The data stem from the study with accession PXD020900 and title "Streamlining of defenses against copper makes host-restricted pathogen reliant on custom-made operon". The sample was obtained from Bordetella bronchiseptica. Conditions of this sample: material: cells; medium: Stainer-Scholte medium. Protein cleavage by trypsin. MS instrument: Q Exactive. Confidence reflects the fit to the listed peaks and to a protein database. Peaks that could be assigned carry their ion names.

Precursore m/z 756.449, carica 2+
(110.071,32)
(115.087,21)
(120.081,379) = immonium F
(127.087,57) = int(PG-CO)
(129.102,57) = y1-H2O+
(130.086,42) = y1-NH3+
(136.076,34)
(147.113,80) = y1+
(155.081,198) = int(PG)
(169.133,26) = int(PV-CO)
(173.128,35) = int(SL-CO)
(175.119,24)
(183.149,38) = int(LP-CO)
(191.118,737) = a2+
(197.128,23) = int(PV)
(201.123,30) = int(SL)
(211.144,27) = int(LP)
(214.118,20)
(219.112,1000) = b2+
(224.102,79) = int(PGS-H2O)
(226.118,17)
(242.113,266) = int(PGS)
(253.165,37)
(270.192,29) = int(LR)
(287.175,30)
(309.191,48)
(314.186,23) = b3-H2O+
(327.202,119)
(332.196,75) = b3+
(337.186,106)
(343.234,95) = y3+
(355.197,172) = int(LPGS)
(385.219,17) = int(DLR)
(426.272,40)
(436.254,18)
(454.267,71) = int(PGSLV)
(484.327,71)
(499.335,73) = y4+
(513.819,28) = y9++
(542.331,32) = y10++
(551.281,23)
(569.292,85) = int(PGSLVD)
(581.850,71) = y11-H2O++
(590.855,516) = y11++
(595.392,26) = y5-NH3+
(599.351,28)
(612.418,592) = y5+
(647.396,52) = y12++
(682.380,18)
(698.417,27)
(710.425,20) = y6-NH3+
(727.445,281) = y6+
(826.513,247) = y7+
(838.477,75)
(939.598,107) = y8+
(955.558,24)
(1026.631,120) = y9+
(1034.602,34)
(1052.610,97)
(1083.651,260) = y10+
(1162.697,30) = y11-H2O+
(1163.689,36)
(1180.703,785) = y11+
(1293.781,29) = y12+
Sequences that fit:
  AFLPGSLVDLRPVK (99%)
Modifications: none
Calculated monoisotopic mass: 1510.8871 Da
Intensity explained: 88%
Taxon: Bordetella bronchiseptica
Neutral mass: 1510.883 Da